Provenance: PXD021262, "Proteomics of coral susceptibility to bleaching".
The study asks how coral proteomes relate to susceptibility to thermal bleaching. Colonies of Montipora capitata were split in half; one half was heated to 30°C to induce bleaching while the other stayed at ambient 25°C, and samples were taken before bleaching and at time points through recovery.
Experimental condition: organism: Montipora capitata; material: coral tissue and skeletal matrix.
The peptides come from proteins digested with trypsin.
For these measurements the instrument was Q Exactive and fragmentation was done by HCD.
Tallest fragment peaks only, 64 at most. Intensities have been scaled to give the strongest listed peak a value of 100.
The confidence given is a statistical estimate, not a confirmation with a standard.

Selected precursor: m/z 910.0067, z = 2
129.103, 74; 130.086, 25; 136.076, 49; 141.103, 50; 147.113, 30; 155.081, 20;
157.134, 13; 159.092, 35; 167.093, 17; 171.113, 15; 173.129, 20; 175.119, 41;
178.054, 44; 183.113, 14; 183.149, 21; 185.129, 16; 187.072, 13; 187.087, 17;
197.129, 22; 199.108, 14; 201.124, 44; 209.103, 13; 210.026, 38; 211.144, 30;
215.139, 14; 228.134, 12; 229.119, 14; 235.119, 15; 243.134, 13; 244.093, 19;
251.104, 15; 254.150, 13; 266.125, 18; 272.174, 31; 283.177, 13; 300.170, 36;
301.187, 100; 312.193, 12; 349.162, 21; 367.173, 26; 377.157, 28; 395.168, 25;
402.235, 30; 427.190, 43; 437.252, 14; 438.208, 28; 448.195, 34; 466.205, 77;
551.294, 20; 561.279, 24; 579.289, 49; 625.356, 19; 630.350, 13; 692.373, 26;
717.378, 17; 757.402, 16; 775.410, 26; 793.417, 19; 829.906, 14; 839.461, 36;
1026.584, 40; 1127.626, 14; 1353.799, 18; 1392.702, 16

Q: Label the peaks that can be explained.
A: 147.113 -> y1, 301.187 -> y3, 402.235 -> y4, 630.350 -> y6, 717.378 -> y7, 1026.584 -> y10, 1127.626 -> y11, 1353.799 -> y13, 395.168 -> b4, 466.205 -> b5, 579.289 -> b6, 692.373 -> b7, 793.417 -> b8, 129.103 -> y1-H2O, 130.086 -> y1-NH3, 283.177 -> y3-H2O, 377.157 -> b4-H2O, 448.195 -> b5-H2O, 561.279 -> b6-H2O, 775.410 -> b8-H2O, 367.173 -> a4, 438.208 -> a5, 551.294 -> a6, 266.125 -> int. AGH, 312.193 -> int. LTP, 625.356 -> int. PLVSLD

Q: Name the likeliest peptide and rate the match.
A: EAGHAILTPLVSLDTPGK (confidence 99%)

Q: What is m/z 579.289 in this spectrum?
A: What appears at m/z 579.289 is b6, namely the first 6 residues (EAGHAI), charge 1+.

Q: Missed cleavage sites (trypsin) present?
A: The peptide contains none.

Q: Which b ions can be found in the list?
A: b4, b5, b6, b7 and b8.